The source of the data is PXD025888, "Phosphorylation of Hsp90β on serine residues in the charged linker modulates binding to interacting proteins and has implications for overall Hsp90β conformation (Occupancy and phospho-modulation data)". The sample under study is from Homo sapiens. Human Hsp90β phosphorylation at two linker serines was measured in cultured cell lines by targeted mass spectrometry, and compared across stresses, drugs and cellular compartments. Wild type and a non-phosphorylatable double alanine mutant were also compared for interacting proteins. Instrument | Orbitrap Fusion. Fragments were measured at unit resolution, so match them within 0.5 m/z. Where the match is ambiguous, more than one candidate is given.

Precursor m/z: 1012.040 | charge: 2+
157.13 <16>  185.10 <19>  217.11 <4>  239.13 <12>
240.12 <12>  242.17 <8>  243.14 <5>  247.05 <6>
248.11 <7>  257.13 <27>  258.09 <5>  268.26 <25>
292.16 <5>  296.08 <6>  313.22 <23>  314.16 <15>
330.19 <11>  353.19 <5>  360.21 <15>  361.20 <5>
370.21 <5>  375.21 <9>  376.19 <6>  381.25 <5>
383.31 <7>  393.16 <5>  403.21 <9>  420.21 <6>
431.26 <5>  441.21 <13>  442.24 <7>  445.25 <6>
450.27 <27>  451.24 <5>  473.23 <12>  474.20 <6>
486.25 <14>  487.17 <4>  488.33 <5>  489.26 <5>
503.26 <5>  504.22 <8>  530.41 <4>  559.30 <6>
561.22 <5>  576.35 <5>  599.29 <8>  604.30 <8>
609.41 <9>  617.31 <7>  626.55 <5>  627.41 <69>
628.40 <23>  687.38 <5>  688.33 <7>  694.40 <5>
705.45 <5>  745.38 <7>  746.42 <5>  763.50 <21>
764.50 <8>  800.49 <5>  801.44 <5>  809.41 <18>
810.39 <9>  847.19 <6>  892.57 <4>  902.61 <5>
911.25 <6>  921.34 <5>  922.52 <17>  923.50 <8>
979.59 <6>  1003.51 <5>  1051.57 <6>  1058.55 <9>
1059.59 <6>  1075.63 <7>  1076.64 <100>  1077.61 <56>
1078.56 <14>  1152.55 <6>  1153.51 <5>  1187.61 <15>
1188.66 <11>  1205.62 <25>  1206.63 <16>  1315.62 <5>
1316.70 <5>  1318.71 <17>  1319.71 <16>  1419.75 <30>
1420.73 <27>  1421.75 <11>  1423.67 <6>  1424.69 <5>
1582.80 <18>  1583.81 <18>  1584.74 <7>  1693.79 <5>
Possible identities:
1) ALQQYTLEPSEK[Label:13C(6)15N(2)]PFDLK[Label:13C(6)15N(2)], probability 99%
Modified residues: a heavy SILAC label on K12 and a heavy SILAC label on K17; Chemical formula: C80[13C]12H143N17[15N]4O29; Explained intensity: 56%; Bond coverage: 14 of 16; Species: Homo sapiens; Neutral mass: 2022.065 Da; Stretches of unproven order: A1-L2, L16-K17
Identified fragments: 157.13 = a2; 185.10 = b2; 268.26 = y2; 296.08 = b3-NH3; 313.22 = b3; 383.31 = y3; 441.21 = b4; 530.41 = y4; 576.35 = a5; 604.30 = b5; 609.41 = y5-H2O; 627.41 = y5; 628.40 = y5 isotope; 687.38 = b6-H2O; 688.33 = b6-NH3; 705.45 = b6; 745.38 = y6-H2O; 763.50 = y6; 764.50 = y6 isotope; 800.49 = b7-H2O; 801.44 = b7-NH3; 892.57 = y7; 979.59 = y8; 1058.55 = y9-H2O; 1076.64 = y9; 1077.61 = y9 isotope; 1187.61 = y10-H2O; 1205.62 = y10; 1206.63 = y10 isotope; 1318.71 = y11; 1319.71 = y11 isotope; 1419.75 = y12; 1420.73 = y12 isotope; 1582.80 = y13; 1583.81 = y13 isotope; 1693.79 = y14-NH3